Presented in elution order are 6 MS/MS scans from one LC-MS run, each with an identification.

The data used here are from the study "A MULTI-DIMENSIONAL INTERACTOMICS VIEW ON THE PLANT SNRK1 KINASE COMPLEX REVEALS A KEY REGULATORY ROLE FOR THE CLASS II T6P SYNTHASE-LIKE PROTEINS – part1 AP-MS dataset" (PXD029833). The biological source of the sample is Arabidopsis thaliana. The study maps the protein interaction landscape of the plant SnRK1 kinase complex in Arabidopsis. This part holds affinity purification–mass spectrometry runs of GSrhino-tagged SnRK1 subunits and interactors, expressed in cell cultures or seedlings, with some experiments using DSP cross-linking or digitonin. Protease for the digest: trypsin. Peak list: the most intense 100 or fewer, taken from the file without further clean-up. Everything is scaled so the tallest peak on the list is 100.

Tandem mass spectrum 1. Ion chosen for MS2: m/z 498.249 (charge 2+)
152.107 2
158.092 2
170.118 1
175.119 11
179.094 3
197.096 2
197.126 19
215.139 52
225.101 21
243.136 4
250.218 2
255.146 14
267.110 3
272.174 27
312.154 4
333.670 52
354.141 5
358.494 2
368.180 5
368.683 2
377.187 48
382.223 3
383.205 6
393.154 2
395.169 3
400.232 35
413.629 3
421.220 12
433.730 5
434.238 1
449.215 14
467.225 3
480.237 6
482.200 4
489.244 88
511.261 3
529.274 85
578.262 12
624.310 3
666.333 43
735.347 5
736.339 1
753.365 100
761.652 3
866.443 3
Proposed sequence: ELSHEQPR [99%]
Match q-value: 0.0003
Peak identities:
y1 +R: 175.12
y2 +P: 272.17
y3 +Q: 400.23
y4 +E: 529.27
y5 +H: 666.33
y5²⁺: 333.67
y6 +S: 753.37
y6²⁺: 377.19
y7 +L: 866.44
y7²⁺: 433.73
b2 +EL: 243.14
b4 +SH: 467.23
y1-NH3: 158.09
y2-NH3: 255.15
y3-H2O: 382.22
y3-NH3: 383.21
y4-H2O: 511.26
y6-H2O: 735.35
y6-NH3: 736.34
y6-H2O²⁺: 368.18
b3-H2O: 312.15
b4-H2O: 449.22
b5-H2O: 578.26
a2: 215.14
p-H2O²⁺: 489.24
internal-SH: 225.10
internal-HE: 267.11
internal-SHE: 354.14
internal-HEQ: 395.17
internal-SHEQ: 482.20
y6-H2O²⁺ 13C: 368.68

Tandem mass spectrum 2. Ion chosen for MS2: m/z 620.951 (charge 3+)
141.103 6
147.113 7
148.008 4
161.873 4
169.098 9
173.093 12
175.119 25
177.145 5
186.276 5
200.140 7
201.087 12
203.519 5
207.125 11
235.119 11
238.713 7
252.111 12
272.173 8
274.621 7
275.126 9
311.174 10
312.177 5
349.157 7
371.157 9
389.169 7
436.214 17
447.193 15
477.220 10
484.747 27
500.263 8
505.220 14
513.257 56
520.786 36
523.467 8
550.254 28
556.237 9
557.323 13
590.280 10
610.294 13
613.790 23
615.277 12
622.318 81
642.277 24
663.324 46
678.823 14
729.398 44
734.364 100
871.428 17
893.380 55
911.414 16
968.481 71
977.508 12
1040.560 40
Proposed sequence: [Gln->pyro-Glu]-QQQHHHNPHAYNNPR [99%]
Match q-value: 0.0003
Protein: UBP1-associated protein 2A (UBA2A, Q9LES2)
Organism: Arabidopsis thaliana
Peak identities:
y1 +R: 175.12
y2 +P: 272.17
y4 +NN: 500.26
y5 +Y: 663.32
y6 +A: 734.36
y7 +H: 871.43
y7²⁺: 436.21
y8 +P: 968.48
y8²⁺: 484.75
y10²⁺ +HN: 610.29
y11²⁺ +H: 678.82
b4: 505.22
b5 +H: 642.28
b7 +HN: 893.38
b7²⁺: 447.19
a4: 477.22
p-NH3³⁺: 615.28
internal-PH-CO: 207.13
internal-PH: 235.12
internal-HN: 252.11
internal-HH: 275.13
internal-HHN: 389.17

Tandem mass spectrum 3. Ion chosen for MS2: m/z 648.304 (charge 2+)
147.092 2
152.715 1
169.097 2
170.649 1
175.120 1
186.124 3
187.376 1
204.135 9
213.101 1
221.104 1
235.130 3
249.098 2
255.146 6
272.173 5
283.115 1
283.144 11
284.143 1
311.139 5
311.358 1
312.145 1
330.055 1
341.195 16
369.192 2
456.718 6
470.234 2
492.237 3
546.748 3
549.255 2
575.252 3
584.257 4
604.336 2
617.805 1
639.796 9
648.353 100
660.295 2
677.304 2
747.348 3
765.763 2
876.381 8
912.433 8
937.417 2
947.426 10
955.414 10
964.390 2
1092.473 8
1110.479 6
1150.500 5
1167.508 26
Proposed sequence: KGYAENYEHGK [99%]
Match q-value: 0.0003
Peak identities:
y2 +GK: 204.14
y3 +H: 341.20
y4 +E: 470.23
y6 +NY: 747.35
y7 +E: 876.38
y8 +A: 947.43
y9 +Y: 1110.48
y10 +G: 1167.51
y10²⁺: 584.26
b2 +KG: 186.12
b8: 955.41
b9 +H: 1092.47
b9²⁺: 546.75
b10²⁺ +G: 575.25
y10-NH3: 1150.50
b2-NH3: 169.10
b8-H2O: 937.42
p-NH3²⁺: 639.80

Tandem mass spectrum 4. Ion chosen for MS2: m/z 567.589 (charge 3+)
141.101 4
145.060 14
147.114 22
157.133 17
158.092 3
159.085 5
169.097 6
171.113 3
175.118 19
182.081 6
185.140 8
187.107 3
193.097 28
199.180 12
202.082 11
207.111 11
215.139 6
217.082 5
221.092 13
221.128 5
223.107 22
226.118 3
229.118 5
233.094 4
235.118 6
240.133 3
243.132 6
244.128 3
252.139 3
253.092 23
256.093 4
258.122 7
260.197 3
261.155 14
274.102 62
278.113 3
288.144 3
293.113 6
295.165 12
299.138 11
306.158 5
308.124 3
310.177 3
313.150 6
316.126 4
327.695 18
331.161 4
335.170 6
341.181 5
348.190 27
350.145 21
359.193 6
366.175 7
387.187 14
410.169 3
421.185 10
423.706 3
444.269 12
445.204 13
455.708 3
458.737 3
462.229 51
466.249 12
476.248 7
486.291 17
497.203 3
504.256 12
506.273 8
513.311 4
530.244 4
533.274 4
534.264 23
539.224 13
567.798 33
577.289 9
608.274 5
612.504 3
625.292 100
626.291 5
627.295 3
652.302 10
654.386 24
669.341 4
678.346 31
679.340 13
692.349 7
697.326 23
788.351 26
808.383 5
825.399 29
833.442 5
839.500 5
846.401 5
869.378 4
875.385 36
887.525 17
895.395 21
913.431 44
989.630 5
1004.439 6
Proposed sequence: APHDLYESYYNSNK [99%]
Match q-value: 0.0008
Peak identities:
y1 +K: 147.11
y2 +N: 261.16
y3 +S: 348.19
y4 +N: 462.23
y5 +Y: 625.29
y5²⁺: 313.15
y6 +Y: 788.35
y7 +S: 875.39
y8 +E: 1004.44
b2 +AP: 169.10
b3 +H: 306.16
b4 +D: 421.19
b5 +L: 534.26
b6 +Y: 697.33
y2-NH3: 244.13
y3-NH3: 331.16
y4-NH3: 445.20
y4-NH3²⁺: 223.11
y5-NH3: 608.27
b3-H2O: 288.14
b8-H2O: 895.40
a2: 141.10
a5: 506.27
internal-NSN: 316.13
internal-PHD: 350.15
internal-HDL: 366.18
internal-PHDLY: 626.29
internal-PHDLY 13C: 627.30

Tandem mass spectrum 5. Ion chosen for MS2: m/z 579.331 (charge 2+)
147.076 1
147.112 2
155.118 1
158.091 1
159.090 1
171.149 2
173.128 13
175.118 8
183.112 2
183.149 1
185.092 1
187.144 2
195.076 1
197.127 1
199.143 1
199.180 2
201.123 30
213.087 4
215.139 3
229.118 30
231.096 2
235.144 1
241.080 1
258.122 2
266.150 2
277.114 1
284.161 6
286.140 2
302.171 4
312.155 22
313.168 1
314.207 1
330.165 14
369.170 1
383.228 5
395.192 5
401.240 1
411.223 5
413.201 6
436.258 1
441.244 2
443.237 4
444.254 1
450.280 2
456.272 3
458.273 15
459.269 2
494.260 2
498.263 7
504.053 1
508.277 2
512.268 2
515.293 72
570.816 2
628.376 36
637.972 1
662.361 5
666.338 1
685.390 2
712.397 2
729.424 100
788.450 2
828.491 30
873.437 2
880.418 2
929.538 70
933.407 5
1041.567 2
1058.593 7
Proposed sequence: VETVTLGPSVR [99%]
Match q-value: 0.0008
Protein: Small ribosomal subunit protein uS11y (RPS14B, Q9CAX6)
Organism: Arabidopsis thaliana
Peak identities:
y1 +R: 175.12
y4 +PSV: 458.27
y5 +G: 515.29
y6 +L: 628.38
y7 +T: 729.42
y8 +V: 828.49
y9 +T: 929.54
b2 +VE: 229.12
b3 +T: 330.17
y1-NH3: 158.09
y4-NH3: 441.24
y5-NH3: 498.26
y7-NH3: 712.40
y9-H2O²⁺: 456.27
b3-H2O: 312.16
b4-H2O: 411.22
b5-H2O: 512.27
a2: 201.12
a3: 302.17
p-NH3²⁺: 570.82
internal-PS: 185.09
internal-TL-CO: 187.14
internal-TL-H2O: 197.13
internal-ET-H2O: 213.09
internal-TL: 215.14
internal-ET: 231.10
internal-PSV-H2O: 266.15
internal-PSV: 284.16
internal-VTL: 314.21

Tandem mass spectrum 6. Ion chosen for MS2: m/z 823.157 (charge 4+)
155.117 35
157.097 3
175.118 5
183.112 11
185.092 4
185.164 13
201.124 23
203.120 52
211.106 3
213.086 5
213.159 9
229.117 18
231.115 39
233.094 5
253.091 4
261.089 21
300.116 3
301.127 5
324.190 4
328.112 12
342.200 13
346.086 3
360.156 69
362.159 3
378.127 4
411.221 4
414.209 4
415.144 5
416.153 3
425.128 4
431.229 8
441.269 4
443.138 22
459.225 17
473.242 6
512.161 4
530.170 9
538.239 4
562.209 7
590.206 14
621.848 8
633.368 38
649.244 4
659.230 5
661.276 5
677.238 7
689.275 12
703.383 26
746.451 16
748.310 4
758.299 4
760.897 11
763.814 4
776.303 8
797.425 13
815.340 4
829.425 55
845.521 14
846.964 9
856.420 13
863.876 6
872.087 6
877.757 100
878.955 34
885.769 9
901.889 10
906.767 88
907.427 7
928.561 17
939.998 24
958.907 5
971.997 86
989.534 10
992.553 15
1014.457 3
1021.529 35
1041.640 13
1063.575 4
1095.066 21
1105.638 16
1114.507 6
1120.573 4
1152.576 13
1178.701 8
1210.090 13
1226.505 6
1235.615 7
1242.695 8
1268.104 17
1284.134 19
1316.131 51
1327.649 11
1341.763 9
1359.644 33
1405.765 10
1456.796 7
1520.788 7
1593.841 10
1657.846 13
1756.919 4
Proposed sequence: VMEVISPDDDFVWVHDYHLM[Oxidation]VLPTFLR [99%]
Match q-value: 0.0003
Protein: Alpha,alpha-trehalose-phosphate synthase [UDP-forming] 5 (TPS5, O23617)
Organism: Arabidopsis thaliana
Peak identities:
y1 +R: 175.12
y5: 633.37
y6 +L: 746.45
y7 +V: 845.52
y8 +M[Oxidation]: 992.55
y9 +L: 1105.64
y10 +H: 1242.70
y10²⁺: 621.85
y11 +Y: 1405.77
y11²⁺: 703.38
y12 +D: 1520.79
y12²⁺: 760.90
y13 +H: 1657.85
y13²⁺: 829.43
y14 +V: 1756.92
y14²⁺: 878.96
y15²⁺ +W: 972.00
y16²⁺ +V: 1021.53
y17²⁺ +F: 1095.07
y18²⁺ +D: 1152.58
y19²⁺ +D: 1210.09
y21²⁺ +PD: 1316.13
y21³⁺: 877.76
y22²⁺ +S: 1359.64
y22³⁺: 906.77
b2 +VM: 231.12
b3 +E: 360.16
b4 +V: 459.23
y8-CH4SO: 928.56
y9-CH4SO: 1041.64
y10-CH4SO: 1178.70
y11-CH4SO: 1341.76
y13-CH4SO: 1593.84
y13-CH4SO²⁺: 797.43
y14-CH4SO²⁺: 846.96
y15-CH4SO²⁺: 940.00
y16-CH4SO²⁺: 989.53
y18-CH4SO²⁺: 1120.57
y21-CH4SO²⁺: 1284.13
y22-CH4SO²⁺: 1327.65
a2: 203.12
a4: 431.23
internal-SP-CO: 157.10
internal-IS-H2O: 183.11
internal-SP: 185.09
internal-VI-CO: 185.16
internal-IS: 201.12
internal-EV-H2O: 211.11
internal-PD: 213.09
internal-VI: 213.16
internal-EV: 229.12
internal-ME-CO: 233.09
internal-HD: 253.09
internal-ME: 261.09
internal-SPD: 300.12
internal-YH: 301.13
internal-EVI-H2O: 324.19
internal-PDD: 328.11
internal-EVI: 342.20
internal-DDD: 346.09
internal-DDF: 378.13
internal-YHL: 414.21
internal-SPDD: 415.14
internal-HDY: 416.15
internal-PDDD: 443.14
internal-MEVI: 473.24
internal-WVHD: 538.24
internal-PDDDF: 590.21
internal-PDDDFV: 689.28